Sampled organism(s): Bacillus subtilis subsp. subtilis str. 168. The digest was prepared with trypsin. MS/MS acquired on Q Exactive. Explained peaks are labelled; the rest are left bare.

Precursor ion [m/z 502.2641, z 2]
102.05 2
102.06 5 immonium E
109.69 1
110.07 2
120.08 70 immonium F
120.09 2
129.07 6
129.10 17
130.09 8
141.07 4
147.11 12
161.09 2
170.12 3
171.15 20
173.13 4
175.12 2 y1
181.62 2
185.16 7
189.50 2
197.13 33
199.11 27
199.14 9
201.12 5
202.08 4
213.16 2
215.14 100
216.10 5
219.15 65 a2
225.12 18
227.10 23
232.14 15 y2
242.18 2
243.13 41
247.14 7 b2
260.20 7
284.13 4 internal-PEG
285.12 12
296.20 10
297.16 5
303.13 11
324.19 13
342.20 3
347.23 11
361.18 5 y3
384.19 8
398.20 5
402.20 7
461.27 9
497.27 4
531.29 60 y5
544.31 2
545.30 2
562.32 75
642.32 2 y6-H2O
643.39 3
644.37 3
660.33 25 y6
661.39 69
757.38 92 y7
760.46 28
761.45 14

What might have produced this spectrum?
1. FVPEGIEGR (prob. 99%)

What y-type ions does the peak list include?
y1, y2, y3, y5, y6 and y7.